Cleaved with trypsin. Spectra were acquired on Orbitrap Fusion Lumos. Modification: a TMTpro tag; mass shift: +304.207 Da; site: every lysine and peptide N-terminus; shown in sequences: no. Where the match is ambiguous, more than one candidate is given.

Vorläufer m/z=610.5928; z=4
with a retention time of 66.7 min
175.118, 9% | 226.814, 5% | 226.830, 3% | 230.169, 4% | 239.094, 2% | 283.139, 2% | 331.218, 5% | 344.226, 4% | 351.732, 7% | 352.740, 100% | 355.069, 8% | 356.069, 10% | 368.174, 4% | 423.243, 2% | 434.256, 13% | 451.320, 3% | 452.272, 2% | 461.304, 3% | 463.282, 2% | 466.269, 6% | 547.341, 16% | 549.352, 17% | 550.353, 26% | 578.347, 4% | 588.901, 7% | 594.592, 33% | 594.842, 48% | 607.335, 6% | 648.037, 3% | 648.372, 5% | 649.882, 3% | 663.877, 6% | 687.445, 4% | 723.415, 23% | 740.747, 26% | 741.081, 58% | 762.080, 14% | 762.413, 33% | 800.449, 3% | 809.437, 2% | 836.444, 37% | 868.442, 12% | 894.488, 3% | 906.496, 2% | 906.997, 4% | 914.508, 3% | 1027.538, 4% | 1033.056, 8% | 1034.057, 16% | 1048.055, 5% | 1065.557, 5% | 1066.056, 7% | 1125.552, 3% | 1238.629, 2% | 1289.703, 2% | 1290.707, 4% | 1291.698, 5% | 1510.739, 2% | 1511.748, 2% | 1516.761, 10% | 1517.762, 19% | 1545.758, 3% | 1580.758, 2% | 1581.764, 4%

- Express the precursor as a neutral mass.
  2438.342 Da, i.e. (m/z − 1.00728) × 4.

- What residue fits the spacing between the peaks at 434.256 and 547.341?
  Gap: 113.085 | Match: leucine or isoleucine (L/I) | Residue mass: 113.084

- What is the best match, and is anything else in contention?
  EIPMRPGQLFM(+15.99)DPKR [very high]

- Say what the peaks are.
    175.118 y1
  283.139 internal-PGQ
  344.226 y3-NH3++
  352.740 y3++
  434.256 b1
  466.269 b5++
  547.341 b2
  594.592 parent-CH4SO++++
  594.842 parent-CH4SO++++ iso1
  607.335 b8++
  663.877 b9++
  687.445 y3-NH3
  868.442 b12++
  914.508 b5-NH3

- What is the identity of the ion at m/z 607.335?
  m/z 607.335, ion b8++, the first 8 residues (EIPMRPGQ), charge 2+.

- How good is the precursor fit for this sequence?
  -0.1 ppm, based on a calculated m/z of 610.5929.

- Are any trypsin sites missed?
  The sequence shows 1: after K14.

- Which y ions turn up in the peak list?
  y1 and y3.